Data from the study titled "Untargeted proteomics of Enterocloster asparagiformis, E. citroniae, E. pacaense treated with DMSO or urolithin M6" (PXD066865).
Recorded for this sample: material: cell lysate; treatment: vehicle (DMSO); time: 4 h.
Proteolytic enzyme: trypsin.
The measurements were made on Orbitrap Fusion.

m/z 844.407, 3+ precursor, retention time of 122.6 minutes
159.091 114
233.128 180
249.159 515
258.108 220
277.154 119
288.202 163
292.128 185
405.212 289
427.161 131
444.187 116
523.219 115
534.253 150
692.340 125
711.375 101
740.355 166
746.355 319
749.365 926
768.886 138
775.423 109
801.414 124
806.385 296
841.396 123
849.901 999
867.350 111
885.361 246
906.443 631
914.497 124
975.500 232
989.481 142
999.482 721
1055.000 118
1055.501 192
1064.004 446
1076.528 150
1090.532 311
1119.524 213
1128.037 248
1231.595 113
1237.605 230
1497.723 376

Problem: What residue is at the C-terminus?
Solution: R = arginine.

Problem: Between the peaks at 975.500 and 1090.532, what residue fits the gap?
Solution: Taking the difference yields 115.032, in agreement with aspartate (D), residue mass 115.027.

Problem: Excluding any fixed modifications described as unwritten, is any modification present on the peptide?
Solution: Negative.

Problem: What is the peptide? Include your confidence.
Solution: IYQEWLSNPYFDEATKEELR [99%]

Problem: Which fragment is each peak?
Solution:
159.091: immonium W
249.159: a2
258.108: internal QE
277.154: b2
288.202: y2
292.128: internal YQ
405.212: b3
444.187: internal QEW
523.219: internal PYFD
534.253: b4
740.355: y12-H2O 2+
749.365: y12 2+
775.423: y6
806.385: y13 2+
841.396: y14-NH3 2+
849.901: y14 2+
906.443: y15 2+
975.500: y8
999.482: y16 2+
1055.000: y17-H2O 2+
1055.501: y17-H2O 2+ 13C
1064.004: y17 2+
1090.532: y9
1119.524: y18-NH3 2+
1128.037: y18 2+
1237.605: y10
1497.723: y12

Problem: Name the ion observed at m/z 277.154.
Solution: m/z 277.154 corresponds to b2, i.e. the first 2 residues (IY), charge 1+.